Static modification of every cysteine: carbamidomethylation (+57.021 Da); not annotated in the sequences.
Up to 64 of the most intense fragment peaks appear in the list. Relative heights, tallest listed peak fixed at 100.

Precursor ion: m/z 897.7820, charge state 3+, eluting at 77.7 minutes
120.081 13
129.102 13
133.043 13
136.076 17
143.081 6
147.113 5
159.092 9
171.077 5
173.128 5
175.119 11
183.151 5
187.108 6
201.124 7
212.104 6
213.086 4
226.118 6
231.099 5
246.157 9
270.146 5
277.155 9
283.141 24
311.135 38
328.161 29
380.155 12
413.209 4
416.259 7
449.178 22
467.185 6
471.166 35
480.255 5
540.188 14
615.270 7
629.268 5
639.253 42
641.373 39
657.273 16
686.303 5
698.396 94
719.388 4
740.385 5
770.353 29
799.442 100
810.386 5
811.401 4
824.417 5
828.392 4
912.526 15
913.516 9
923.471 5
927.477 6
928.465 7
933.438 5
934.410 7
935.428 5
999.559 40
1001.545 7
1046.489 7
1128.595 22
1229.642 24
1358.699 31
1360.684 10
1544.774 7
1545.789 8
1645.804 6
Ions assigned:
ion	m/z
y1	175.119
y2	246.157
y4	416.259
y6	641.373
y7	698.396
y8	799.442
y9	912.526
y10	999.559
y11	1128.595
y12	1229.642
y13	1358.699
y15	1544.774
b4	311.135
b5	471.166
b7	657.273
b8	770.353
b10	1046.489
b6-H2O	540.188
b7-H2O	639.253
a3	212.104
a4	283.141
a7	629.268
int. AA	143.081
int. SL-CO	173.128
int. SV	187.108
int. SL	201.124
int. ET-H2O	213.086
int. PQ	226.118
int. ET	231.099
int. LY	277.155
immonium C(cam)	133.043
immonium Y	136.076
y15 M+1	1545.789
Top hit: [Gln->pyro-Glu]-QGAACSVLYLTSVETESLTGPQAVAR - near certain
Modifications: cyclisation to pyroglutamate on the N-terminus
Formula: C115H187N31O41S
Theoretical neutral mass: 2690.3221 Da
Explained intensity: 75%
Protein: Tensin-2 (TNS2, Q63HR2)
Position in protein: 1272-1297
Protein's organism: Homo sapiens
Residues whose order the peaks leave open: Q1-A4, S6-V7, Y9-L10, S12-V13, P21-Q22, A23-V24

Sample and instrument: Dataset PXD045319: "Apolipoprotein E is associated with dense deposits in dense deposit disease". The sample was sourced from Homo sapiens. The sample: material: laser-microdissected glomeruli (FFPE kidney biopsy). The proteins underwent trypsin digestion.